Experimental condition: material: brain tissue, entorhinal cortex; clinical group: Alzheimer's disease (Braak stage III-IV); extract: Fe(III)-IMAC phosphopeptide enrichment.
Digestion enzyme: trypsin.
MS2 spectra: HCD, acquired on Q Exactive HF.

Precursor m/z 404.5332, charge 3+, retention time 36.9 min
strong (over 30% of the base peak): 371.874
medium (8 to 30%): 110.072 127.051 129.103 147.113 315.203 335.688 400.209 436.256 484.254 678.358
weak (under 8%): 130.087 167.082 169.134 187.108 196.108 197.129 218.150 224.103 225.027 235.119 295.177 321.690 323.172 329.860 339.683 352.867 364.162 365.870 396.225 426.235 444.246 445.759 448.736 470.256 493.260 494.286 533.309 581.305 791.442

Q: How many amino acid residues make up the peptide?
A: 11 residues in total.

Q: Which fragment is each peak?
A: 147.113 [y1] | 218.150 [y2] | 315.203 [y3] | 444.246 [y4] | 581.305 [y5] | 678.358 [y6] | 339.683 [y6^2] | 791.442 [y7] | 396.225 [y7^2] | 445.759 [y8^2] | 494.286 [y9^2] | 329.860 [y9^3] | 225.027 [b2] | 129.103 [y1-H2O] | 130.087 [y1-NH3] | 426.235 [y4-H2O] | 127.051 [b2-H3PO4] | 224.103 [b3-H3PO4] | 323.172 [b4-H3PO4] | 436.256 [b5-H3PO4] | 533.309 [b6-H3PO4] | 335.688 [b7-H3PO4^2] | 400.209 [b8-H3PO4^2] | 448.736 [b9-H3PO4^2] | 484.254 [b10-H3PO4^2] | 371.874 [prec-H3PO4^3] | 169.134 [internal PV-CO] | 197.129 [internal PV] | 235.119 [internal PH] | 364.162 [internal PHE] | 110.072 [immonium H]

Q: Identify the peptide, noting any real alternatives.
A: GS[Phospho]PVLPHEPAK [high, 99%]